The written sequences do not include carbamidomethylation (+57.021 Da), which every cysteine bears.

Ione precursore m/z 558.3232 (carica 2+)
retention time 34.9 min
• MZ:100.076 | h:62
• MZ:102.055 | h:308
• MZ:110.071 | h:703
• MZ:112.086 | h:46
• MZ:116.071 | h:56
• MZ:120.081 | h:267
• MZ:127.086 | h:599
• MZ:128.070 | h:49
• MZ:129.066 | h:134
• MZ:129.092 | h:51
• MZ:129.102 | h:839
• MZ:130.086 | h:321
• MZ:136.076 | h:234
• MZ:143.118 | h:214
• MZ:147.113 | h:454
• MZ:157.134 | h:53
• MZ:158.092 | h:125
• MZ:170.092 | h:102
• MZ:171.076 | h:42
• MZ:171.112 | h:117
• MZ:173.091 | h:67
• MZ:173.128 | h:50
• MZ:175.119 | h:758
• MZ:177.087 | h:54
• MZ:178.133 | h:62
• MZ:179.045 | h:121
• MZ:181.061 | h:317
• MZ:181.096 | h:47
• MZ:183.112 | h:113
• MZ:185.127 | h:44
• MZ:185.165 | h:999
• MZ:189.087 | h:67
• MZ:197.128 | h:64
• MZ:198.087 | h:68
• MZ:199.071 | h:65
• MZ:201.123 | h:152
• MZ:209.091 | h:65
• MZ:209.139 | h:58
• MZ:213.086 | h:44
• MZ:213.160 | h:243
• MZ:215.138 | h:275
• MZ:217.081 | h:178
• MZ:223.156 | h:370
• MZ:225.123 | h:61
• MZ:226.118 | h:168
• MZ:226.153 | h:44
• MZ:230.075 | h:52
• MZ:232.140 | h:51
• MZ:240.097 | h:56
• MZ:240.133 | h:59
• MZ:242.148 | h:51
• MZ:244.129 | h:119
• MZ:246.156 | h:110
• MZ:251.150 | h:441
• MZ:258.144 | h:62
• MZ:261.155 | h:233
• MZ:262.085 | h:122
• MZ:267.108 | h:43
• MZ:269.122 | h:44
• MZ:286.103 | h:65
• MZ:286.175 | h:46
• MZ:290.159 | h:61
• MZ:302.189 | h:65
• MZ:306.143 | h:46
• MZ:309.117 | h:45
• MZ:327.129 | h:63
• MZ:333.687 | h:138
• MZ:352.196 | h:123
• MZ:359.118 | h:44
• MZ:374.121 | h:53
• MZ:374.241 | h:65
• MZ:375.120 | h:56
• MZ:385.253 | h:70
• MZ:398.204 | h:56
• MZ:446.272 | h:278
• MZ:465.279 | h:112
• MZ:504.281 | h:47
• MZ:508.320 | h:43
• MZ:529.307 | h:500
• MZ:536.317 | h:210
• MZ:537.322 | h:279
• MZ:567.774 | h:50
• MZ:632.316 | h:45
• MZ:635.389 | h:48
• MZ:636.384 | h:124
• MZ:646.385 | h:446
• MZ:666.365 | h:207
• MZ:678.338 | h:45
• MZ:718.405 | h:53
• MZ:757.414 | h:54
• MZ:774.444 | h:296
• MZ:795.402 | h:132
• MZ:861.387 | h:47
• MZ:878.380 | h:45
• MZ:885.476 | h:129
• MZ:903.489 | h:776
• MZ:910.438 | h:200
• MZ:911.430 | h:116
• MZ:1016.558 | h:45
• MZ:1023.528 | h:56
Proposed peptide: VIEQSLSIAR 99%
PTMs: none; Formula: C48H86N14O16; Precursor mass error: -2.5 ppm; Explained intensity: 28%; Backbone bonds with an ion: 7 of 9; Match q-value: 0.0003; Residues the ladder does not order: V1-I2, S5-L6
What each peak is: 185.165: a2; 903.489: y8; 175.119: y1; 646.385: y6; 102.055: imm E; 774.444: y7; 446.272: y4; 213.160: b2; 885.476: y8-H2O; 158.092: y1-NH3; 246.156: y2; 757.414: b7; 112.086: imm R-NH3
Likely interfering peptide: NM(ox)GLSEIDEHGSPLR/3 at m/z 557.60, with 262.085: b2; 385.253: y3; 529.307: y5; 666.365: y6; 910.438: y8

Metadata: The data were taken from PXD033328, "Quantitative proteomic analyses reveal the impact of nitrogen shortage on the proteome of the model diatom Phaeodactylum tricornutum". Taxon: Phaeodactylum tricornutum. Sample conditions: strain: Pt1 CCMP2561; material: cells; time: 7 days. The protein sample was treated with trypsin for digestion. Fragmentation was carried out by HCD, with Q Exactive HF as the instrument.